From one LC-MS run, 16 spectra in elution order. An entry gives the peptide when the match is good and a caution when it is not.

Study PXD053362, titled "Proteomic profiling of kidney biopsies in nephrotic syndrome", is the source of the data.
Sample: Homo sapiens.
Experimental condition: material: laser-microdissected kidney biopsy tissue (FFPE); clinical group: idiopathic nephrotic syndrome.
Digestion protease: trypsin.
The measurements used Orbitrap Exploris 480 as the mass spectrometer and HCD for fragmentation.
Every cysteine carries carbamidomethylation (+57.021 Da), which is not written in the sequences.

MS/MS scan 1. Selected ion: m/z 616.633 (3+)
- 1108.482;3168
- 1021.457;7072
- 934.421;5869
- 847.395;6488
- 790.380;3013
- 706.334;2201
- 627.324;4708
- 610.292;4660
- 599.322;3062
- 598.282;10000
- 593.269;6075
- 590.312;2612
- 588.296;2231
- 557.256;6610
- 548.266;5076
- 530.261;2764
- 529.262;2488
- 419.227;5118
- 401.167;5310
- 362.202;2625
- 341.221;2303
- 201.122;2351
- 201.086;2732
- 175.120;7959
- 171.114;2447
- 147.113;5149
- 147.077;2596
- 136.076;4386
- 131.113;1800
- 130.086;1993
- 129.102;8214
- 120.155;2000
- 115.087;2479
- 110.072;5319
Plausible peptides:
  LGRQGN[Deamidated]LSSSGNQEGSQK (65%)
  LGRQ[Deamidated]GNLSSSGNQEGSQK (25%)
Interpreted peaks for the leading candidate: 129.10 [y1-H2O], 1021.46 [y10], 847.40 [y8], 934.42 [y9], 147.11 [y1], 419.23 [y4], 548.27 [y5], 627.32 [b6], 610.29 [b6-NH3], 1108.48 [y11], 790.38 [y7], 530.26 [y5-H2O], 362.20 [y3], 171.11 [b2], 201.12 [int(LS)], 706.33 [b14-H2O++], 130.09 [y1-NH3]

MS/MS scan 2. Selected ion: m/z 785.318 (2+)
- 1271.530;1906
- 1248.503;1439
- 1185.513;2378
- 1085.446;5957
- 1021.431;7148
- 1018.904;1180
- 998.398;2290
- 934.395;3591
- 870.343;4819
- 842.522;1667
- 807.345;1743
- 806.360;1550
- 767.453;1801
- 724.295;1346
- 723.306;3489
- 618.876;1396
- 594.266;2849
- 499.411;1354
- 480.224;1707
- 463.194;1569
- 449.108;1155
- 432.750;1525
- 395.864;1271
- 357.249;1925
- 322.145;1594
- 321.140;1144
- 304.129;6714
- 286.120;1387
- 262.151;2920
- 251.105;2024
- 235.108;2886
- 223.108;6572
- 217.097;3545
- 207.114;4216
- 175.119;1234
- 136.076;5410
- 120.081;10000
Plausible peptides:
  FSSYSQM[Oxidation]ENW[Dioxidation]SR (90%)
PTMs: oxidation on M7 and dioxidation on W10
Order not shown by the fragments: F1-S2
Interpreted peaks: 120.08 [imm(F)], 1021.43 [y8-CH4SO], 304.13 [b3-H2O], 223.11 [int(SY-CO)], 1085.45 [y8], 136.08 [imm(Y)], 870.34 [y6], 207.11 [a2], 217.10 [b2-H2O], 723.31 [y5], 262.15 [y2], 235.11 [b2], 594.27 [y4], 998.40 [y7], 251.11 [int(SY)], 1271.53 [y10-CH4SO], 480.22 [y3], 322.15 [b3], 463.19 [y3-NH3], 1248.50 [y9], 175.12 [y1]

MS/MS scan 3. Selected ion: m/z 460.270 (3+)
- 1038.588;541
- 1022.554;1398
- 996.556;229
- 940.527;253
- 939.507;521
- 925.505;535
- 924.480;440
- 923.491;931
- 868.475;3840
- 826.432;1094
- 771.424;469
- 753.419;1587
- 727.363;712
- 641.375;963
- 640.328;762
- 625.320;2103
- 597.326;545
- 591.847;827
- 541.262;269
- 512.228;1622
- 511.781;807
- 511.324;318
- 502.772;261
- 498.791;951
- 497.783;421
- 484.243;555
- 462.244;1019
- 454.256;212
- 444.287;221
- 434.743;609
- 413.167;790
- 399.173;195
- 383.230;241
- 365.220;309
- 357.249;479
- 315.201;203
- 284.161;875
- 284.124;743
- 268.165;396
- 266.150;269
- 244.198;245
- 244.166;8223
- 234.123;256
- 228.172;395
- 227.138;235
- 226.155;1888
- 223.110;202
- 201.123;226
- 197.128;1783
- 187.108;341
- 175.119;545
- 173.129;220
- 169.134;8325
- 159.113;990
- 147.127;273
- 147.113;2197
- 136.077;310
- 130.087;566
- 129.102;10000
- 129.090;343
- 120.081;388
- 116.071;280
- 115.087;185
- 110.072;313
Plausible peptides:
  PVSVKPGEEVIPK (99%)
PTMs: none
Cleavage: one end was not made by the enzyme
Order not shown by the fragments: G7-E9
Interpreted peaks: 129.10 [y1-H2O], 169.13 [a2], 244.17 [y2], 868.48 [y8], 147.11 [y1], 625.32 [int(PGEEVI)], 226.16 [y2-H2O], 197.13 [b2], 753.42 [y7-H2O], 1022.55 [b10], 462.24 [b9++], 159.11 [int(VS-CO)], 641.38 [y12++], 498.79 [y9++], 923.49 [b9], 284.16 [b3], 591.85 [y11++], 511.78 [b10++], 413.17 [int(PGEE)], 284.12 [int(PGE)], 434.74 [y8++], 130.09 [y1-NH3], 357.25 [y3], 771.42 [y7], 228.17 [int(VK)], 187.11 [int(VS)], 511.32 [b5], 365.22 [b4-H2O], 266.15 [b3-H2O], 502.77 [b10-H2O++], 383.23 [b4], 227.14 [y2-NH3], 315.20 [int(SVK)]

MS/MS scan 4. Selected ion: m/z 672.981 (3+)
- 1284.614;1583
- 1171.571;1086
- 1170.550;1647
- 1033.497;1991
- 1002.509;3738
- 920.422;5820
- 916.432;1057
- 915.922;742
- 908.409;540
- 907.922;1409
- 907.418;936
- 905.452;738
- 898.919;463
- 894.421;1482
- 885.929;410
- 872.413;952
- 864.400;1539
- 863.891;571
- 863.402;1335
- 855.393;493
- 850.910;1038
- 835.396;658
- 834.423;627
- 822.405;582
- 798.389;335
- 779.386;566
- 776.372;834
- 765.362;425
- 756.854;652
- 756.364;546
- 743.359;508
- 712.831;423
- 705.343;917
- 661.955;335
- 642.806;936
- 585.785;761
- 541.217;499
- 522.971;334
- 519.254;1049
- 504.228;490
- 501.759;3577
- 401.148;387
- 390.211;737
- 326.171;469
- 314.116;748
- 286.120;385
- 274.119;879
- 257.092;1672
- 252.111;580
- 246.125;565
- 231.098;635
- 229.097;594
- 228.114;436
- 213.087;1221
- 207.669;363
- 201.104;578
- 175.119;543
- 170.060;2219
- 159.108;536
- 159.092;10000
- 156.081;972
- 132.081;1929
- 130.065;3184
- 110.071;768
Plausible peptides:
  WSGSASRN[Deamidated]HLGSAWEQSR (90%)
PTMs: deamidation on N8
Order not shown by the fragments: G3-N8, A13-W14, Q16-S17
Interpreted peaks: 159.09 [imm(W)], 920.42 [y8], 1033.50 [y9], 1170.55 [y10], 907.92 [y17-NH3++ isotope], 863.40 [y7], 916.43 [y17++ isotope], 519.25 [y4], 872.41 [y16++], 907.42 [y17-NH3++], 274.12 [b2], 776.37 [y6], 110.07 [imm(H)], 585.79 [y10++], 915.92 [y17++], 390.21 [y3], 835.40 [y15-NH3++], 863.89 [y16-NH3++], 246.13 [a2], 756.36 [y13-NH3++], 175.12 [y1], 712.83 [y12-NH3++]

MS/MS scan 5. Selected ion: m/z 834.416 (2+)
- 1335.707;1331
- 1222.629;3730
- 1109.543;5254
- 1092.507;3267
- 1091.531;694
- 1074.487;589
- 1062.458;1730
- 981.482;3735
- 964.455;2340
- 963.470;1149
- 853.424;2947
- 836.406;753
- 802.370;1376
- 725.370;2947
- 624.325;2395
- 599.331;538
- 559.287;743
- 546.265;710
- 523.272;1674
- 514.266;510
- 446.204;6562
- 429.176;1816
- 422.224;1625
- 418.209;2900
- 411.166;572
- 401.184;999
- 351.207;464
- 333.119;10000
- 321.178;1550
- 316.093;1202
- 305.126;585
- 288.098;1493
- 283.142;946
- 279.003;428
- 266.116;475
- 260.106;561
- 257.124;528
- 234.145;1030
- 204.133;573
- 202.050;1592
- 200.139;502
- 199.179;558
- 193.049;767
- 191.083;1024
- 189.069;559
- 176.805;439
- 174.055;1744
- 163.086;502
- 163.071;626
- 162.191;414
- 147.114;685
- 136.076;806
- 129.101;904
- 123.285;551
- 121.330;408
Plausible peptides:
  W[Dioxidation]NLLQQQTTTTSSK (90%)
PTMs: dioxidation on W1
Order not shown by the fragments: W1-N2
Interpreted peaks: 333.12 [b2], 446.20 [b3], 1109.54 [y10], 981.48 [y9], 1222.63 [y11], 1092.51 [y10-NH3], 725.37 [y7], 853.42 [y8], 418.21 [a3], 624.33 [y6], 964.46 [y9-NH3], 429.18 [b3-NH3], 523.27 [y5], 422.22 [y4], 321.18 [y3], 1335.71 [y12], 316.09 [b2-NH3], 963.47 [y9-H2O], 234.15 [y2], 191.08 [a1], 129.10 [y1-H2O], 836.41 [y8-NH3], 559.29 [b4], 546.27 [y10-H2O++], 1091.53 [y10-H2O], 147.11 [y1], 305.13 [a2], 257.12 [int(QQ)]

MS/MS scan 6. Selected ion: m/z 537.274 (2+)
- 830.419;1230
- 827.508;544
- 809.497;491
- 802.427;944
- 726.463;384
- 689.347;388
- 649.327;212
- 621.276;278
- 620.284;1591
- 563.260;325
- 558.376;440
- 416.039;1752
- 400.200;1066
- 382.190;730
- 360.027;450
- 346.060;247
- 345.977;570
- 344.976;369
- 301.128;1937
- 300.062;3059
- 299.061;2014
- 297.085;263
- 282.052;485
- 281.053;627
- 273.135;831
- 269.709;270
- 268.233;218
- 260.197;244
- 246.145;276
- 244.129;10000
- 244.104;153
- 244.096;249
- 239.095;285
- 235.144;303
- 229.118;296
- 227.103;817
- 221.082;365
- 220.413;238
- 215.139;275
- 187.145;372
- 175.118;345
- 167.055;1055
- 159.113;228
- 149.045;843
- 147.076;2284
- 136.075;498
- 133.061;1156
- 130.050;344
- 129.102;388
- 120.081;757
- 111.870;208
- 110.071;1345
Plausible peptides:
  HYVYGPLPQ (99%)
PTMs: none
Cleavage: one end was not made by the enzyme
Order not shown by the fragments: H1-Y2, P6-L7
Interpreted peaks: 244.13 [y2], 147.08 [y1], 301.13 [b2], 620.28 [b5], 110.07 [imm(H)], 830.42 [b7], 400.20 [b3], 802.43 [a7], 273.14 [a2], 227.10 [y2-NH3], 382.19 [b3-H2O], 136.08 [imm(Y)], 130.05 [y1-NH3], 563.26 [b4]

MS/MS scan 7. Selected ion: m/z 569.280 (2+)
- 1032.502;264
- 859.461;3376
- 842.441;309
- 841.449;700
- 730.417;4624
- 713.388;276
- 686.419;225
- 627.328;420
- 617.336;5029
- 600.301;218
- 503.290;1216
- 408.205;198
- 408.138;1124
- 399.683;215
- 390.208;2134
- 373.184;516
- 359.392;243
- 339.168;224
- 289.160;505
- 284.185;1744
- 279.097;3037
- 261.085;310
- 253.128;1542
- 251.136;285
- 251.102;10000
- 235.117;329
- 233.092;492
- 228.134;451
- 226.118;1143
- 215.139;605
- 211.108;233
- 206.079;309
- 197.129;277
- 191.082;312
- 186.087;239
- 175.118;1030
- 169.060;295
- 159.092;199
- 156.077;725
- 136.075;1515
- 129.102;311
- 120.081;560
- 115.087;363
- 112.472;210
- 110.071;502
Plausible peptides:
  DYELNITNR (99%)
PTMs: none
Cleavage: one end was not made by the enzyme
Order not shown by the fragments: D1-Y2
Interpreted peaks: 251.10 [a2], 617.34 [y5], 730.42 [y6], 859.46 [y7], 279.10 [b2], 390.21 [y3], 136.08 [imm(Y)], 503.29 [y4], 408.14 [b3], 175.12 [y1], 841.45 [y7-H2O], 215.14 [int(IT)], 373.18 [y3-NH3], 289.16 [y2], 228.13 [int(LN)], 261.09 [b2-H2O], 842.44 [y7-NH3], 197.13 [int(IT-H2O)], 713.39 [y6-NH3]

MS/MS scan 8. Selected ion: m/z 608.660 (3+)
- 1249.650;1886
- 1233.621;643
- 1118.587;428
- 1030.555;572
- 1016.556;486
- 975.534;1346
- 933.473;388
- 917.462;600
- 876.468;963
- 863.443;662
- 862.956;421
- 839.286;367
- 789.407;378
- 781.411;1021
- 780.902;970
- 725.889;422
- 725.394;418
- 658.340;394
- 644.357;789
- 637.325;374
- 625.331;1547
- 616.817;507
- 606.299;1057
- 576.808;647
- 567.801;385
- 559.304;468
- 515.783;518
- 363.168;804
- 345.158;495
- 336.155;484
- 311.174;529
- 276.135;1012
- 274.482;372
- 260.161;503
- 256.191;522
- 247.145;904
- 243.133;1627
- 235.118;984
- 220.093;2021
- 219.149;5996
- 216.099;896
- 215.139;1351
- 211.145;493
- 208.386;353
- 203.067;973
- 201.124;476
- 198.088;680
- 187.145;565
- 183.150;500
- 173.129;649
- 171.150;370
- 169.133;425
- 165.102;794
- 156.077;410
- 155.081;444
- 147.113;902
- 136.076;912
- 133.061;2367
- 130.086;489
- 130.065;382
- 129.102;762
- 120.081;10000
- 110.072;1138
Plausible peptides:
  VFQSLPHENKPLTLSN (99%)
PTMs: none
Cleavage: one end was not made by the enzyme
Order not shown by the fragments: S4-L5, H7-K10, P11-L14
Interpreted peaks: 120.08 [imm(F)], 219.15 [a2], 133.06 [y1], 220.09 [y2], 1249.65 [y11], 625.33 [y11++], 215.14 [int(LT)], 110.07 [imm(H)], 606.30 [int(PHENK)], 781.41 [y14-NH3++ isotope], 276.14 [int(FQ)], 235.12 [int(PH)], 203.07 [y2-NH3], 780.90 [y14-NH3++], 247.15 [b2], 216.10 [int(QS)], 363.17 [int(FQS)], 644.36 [y6], 198.09 [int(QS-H2O)], 173.13 [int(SL-CO)], 576.81 [y10++], 187.15 [int(LT-CO)], 616.82 [y11-NH3++], 183.15 [int(LP-CO)], 345.16 [int(FQS-H2O)], 211.15 [int(LP)], 201.12 [int(SL)], 725.89 [y13++ isotope], 862.96 [y15++], 725.39 [y13++], 567.80 [y10-H2O++], 789.41 [y14++]

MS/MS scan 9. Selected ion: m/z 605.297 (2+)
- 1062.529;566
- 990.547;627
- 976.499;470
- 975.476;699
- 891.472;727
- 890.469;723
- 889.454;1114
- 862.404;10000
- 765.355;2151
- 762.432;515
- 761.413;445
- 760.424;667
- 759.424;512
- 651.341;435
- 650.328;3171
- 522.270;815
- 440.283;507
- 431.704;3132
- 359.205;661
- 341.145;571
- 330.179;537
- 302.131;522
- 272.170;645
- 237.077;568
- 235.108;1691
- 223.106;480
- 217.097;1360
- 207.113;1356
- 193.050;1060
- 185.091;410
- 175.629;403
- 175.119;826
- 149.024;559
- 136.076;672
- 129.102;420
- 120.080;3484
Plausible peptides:
  FSLPDQYSPR (99%)
PTMs: none
Cleavage: one end was not made by the enzyme
Order not shown by the fragments: none
Interpreted peaks: 862.40 [y7], 120.08 [imm(F)], 650.33 [y5], 431.70 [y7++], 765.36 [y6], 235.11 [b2], 217.10 [b2-H2O], 207.11 [a2], 175.12 [y1], 522.27 [y4], 975.48 [y8], 136.08 [imm(Y)], 359.21 [y3], 272.17 [y2], 341.15 [int(PDQ)], 1062.53 [y9], 330.18 [b3-H2O], 185.09 [int(SP)]

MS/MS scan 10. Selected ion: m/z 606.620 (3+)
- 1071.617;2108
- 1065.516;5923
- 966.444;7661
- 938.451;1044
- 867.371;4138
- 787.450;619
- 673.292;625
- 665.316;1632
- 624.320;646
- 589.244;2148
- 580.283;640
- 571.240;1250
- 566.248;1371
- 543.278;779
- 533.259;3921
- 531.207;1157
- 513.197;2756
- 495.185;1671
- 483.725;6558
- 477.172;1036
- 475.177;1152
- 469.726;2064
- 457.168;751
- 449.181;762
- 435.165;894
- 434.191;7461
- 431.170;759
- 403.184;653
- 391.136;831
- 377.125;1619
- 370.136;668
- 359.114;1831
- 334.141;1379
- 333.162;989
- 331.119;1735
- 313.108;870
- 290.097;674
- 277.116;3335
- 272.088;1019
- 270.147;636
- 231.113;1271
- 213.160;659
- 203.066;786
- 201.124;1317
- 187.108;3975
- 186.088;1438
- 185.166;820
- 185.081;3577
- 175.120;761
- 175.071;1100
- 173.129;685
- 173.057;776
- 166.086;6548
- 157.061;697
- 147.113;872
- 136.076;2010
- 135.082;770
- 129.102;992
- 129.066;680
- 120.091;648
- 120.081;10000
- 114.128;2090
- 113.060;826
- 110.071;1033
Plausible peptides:
  GHSHFVSDVVISSDGQF (90%)
PTMs: none
Cleavage: one end was not made by the enzyme
Order not shown by the fragments: G1-F5, S7-D8, I11-Q16
Interpreted peaks: 120.08 [imm(F)], 966.44 [b9], 434.19 [b8++], 483.73 [b9++], 166.09 [y1], 1065.52 [b10], 867.37 [b8], 187.11 [int(VS)], 533.26 [b10++], 277.12 [y2-NH3], 665.32 [b6], 186.09 [int(GQ)], 334.14 [y3-NH3], 566.25 [b5], 201.12 [int(IS)], 175.07 [int(SS)], 938.45 [a9], 110.07 [imm(H)], 272.09 [int(SSD-H2O)], 333.16 [b6++], 185.17 [int(VI-CO)], 203.07 [int(SD)], 173.06 [int(DG)], 157.06 [int(SS-H2O)], 173.13 [int(IS-CO)], 290.10 [int(SSD)], 213.16 [int(VI)], 403.18 [int(ISSD)]

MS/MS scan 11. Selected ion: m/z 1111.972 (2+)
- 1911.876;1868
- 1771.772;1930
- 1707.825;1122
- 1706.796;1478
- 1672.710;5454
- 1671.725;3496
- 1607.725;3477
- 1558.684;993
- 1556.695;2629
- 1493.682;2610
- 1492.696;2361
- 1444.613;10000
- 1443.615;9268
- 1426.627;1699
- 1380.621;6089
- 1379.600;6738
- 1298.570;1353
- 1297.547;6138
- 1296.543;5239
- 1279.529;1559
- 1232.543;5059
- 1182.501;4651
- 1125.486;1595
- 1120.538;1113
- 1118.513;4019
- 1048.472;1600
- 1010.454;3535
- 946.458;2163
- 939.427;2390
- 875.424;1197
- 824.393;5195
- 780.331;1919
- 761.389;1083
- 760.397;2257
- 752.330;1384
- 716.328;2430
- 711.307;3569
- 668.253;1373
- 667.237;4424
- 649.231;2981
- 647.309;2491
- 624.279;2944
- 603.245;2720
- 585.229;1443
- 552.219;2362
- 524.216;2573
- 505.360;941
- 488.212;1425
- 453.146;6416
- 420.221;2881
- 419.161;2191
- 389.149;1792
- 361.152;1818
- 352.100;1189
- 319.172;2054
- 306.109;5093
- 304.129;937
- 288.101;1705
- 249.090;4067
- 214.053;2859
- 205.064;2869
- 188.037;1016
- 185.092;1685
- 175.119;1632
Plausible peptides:
  TMGM[Dioxidation]VDIFNGDADLSGM[Oxidation]TGSR (60%)
  TM[Dioxidation]GMVDIFNGDADLSGM[Oxidation]TGSR (25%)
Interpreted peaks for the leading candidate: 1444.61 [y14 isotope], 1443.62 [y14], 453.15 [b4], 1297.55 [y13 isotope], 1296.54 [y13], 824.39 [y8], 306.11 [int(GM[Oxidation]T)], 1232.54 [y13-CH4SO], 1182.50 [y12], 667.24 [b6], 1118.51 [y12-CH4SO], 711.31 [y7], 1010.45 [y10], 1671.73 [y16], 1607.73 [y16-CH4SO], 649.23 [b6-H2O], 624.28 [y6], 420.22 [y4], 1556.70 [y15], 524.22 [a5], 647.31 [y7-CH4SO], 939.43 [y9], 552.22 [b5], 1492.70 [y15-CH4SO], 760.40 [y8-CH4SO], 946.46 [y10-CH4SO], 319.17 [y3], 780.33 [b7], 288.10 [int(GM[Oxidation]T-H2O)], 175.12 [y1], 1125.49 [y11], 1279.53 [y13-NH3], 1706.80 [y17-CH4SO], 752.33 [a7], 875.42 [y9-CH4SO], 352.10 [int(MGM[Dioxidation])]

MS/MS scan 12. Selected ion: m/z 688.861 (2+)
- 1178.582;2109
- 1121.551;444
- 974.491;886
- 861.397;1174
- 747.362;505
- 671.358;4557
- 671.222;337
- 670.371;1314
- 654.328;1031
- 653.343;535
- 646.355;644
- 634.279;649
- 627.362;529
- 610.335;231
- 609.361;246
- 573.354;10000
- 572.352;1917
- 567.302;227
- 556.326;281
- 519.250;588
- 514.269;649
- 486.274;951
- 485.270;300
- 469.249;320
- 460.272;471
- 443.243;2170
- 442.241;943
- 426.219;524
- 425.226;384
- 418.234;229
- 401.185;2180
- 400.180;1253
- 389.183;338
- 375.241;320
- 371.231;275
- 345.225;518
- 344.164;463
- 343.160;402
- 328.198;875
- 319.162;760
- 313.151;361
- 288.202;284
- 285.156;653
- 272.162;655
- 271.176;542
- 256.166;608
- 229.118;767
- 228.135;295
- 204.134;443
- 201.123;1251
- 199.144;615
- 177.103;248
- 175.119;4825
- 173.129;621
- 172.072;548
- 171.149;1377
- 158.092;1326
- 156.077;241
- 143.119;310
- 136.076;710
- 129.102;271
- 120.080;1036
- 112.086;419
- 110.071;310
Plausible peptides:
  VVGFLNIDESQR (99%)
PTMs: none
Cleavage: one end was not made by the enzyme
Order not shown by the fragments: E9-Q11
Interpreted peaks: 175.12 [y1], 1178.58 [y10], 171.15 [a2], 158.09 [y1-NH3], 861.40 [y7], 120.08 [imm(F)], 974.49 [y8], 634.28 [y5], 199.14 [b2], 256.17 [b3], 519.25 [y4], 747.36 [y6], 1121.55 [y9], 112.09 [imm(R-NH3)], 343.16 [int(NID)]

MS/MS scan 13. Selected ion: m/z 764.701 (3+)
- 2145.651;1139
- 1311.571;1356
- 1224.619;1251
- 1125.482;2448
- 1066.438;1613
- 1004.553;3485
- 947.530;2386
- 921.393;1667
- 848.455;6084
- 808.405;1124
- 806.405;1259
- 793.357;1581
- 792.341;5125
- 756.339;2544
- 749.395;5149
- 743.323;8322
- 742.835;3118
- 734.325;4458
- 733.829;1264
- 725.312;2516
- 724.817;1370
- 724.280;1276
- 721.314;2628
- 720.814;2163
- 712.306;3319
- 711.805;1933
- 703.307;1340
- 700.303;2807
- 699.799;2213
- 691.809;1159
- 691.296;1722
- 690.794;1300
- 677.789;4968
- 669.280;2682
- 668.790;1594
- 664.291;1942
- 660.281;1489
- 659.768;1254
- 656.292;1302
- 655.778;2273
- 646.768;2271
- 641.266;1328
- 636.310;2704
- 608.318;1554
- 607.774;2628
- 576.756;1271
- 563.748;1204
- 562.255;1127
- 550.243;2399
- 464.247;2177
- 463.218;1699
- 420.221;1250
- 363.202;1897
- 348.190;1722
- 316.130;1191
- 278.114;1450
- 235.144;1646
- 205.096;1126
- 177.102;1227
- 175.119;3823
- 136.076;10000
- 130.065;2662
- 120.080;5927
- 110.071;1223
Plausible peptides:
  NLDHGVLVVGYGFEGANSN[Deamidated]NSK (90%)
PTMs: deamidation on N19
Order not shown by the fragments: N1-V6, G12-F13, G15-A16, N20-K22
Interpreted peaks: 136.08 [imm(Y)], 848.46 [b8], 120.08 [imm(F)], 749.40 [b7], 792.34 [y8], 1004.55 [b10], 636.31 [b6], 1125.48 [y11], 550.24 [y5], 947.53 [b9], 664.29 [y6], 348.19 [y3], 463.22 [y4], 921.39 [y9], 608.32 [a6], 278.11 [int(GYG)], 806.41 [b16-NH3++], 110.07 [imm(H)]

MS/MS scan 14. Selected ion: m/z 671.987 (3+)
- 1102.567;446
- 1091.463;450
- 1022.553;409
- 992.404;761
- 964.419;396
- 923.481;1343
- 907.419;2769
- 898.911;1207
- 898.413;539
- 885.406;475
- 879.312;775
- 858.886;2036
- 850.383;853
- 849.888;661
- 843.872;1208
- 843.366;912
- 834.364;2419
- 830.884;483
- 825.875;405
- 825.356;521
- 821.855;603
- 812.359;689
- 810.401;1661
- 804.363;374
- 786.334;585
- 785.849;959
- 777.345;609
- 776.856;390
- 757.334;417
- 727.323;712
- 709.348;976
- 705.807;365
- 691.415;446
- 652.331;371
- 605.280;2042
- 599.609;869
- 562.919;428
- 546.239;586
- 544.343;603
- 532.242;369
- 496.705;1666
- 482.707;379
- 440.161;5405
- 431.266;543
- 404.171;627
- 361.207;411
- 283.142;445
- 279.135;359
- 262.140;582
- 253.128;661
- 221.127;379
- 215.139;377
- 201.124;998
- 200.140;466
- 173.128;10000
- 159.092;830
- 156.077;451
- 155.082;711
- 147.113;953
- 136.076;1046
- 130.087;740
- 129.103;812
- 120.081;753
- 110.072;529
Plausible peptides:
  SLPGQNEDLVLTGYQVDK + a calcium ion in place of two protons (+37.947 Da) (site open) (90%)
Interpreted peaks: 173.13 [a2], 907.42 [y16++], 605.28 [y16+++], 858.89 [y15++], 810.40 [y7], 923.48 [y8], 898.91 [y16-NH3++], 136.08 [imm(Y)], 201.12 [b2], 709.35 [y6], 147.11 [y1], 850.38 [y15-NH3++], 129.10 [y1-H2O], 879.31 [b8], 992.40 [b9], 130.09 [y1-NH3], 155.08 [int(PG)], 849.89 [y15-H2O++], 821.86 [y14-NH3++], 262.14 [y2], 898.41 [y16-H2O++], 1091.46 [b10], 283.14 [int(PGQ)], 757.33 [y13-H2O++], 361.21 [y3], 1022.55 [y9], 215.14 [int(LT)], 652.33 [y5]

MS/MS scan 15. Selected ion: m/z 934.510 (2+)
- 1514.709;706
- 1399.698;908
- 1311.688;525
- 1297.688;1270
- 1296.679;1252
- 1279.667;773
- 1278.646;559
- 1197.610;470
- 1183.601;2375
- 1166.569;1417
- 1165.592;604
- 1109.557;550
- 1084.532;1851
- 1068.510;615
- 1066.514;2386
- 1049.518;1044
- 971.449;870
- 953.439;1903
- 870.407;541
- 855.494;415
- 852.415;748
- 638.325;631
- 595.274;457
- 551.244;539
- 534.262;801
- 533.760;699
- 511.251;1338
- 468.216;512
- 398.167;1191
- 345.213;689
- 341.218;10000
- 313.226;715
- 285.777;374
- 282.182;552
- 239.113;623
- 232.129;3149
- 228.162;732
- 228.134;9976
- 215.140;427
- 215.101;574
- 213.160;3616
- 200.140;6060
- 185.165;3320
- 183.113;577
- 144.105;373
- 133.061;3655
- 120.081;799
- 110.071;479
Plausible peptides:
  NLIPEGNIGSNTTLVLVN (90%)
PTMs: none
Cleavage: one end was not made by the enzyme
Order not shown by the fragments: N1-L2, P4-N11, T12-V15
Interpreted peaks: 341.22 [b3], 228.13 [b2], 200.14 [a2], 133.06 [y1], 213.16 [int(LV)], 185.17 [int(LV-CO)], 232.13 [y2], 511.25 [int(PEGNI)], 398.17 [int(PEGN)], 313.23 [a3], 345.21 [y3], 215.10 [y2-NH3], 1109.56 [b11], 215.14 [int(TL)], 855.49 [y8-H2O]

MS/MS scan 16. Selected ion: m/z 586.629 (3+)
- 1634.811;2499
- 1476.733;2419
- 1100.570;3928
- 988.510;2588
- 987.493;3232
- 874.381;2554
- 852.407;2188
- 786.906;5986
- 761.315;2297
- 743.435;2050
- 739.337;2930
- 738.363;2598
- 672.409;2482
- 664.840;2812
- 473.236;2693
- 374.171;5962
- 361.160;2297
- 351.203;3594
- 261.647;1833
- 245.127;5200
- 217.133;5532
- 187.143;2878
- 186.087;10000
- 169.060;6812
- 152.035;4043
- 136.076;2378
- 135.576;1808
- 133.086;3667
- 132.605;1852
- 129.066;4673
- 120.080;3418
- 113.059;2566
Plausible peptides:
  GQPFEVLIIASDDGFK with a sodium ion in place of a proton (+21.982 Da); the site is not settled (90%)
Interpreted peaks: 186.09 [b2], 169.06 [b2-NH3], 786.91 [y14++], 374.17 [int(PFE)], 217.13 [int(PF-CO)], 245.13 [int(PF)], 1100.57 [y10], 351.20 [y3], 120.08 [imm(F)], 987.49 [y9], 664.84 [y12++], 738.36 [y13++], 874.38 [y8], 761.32 [y7]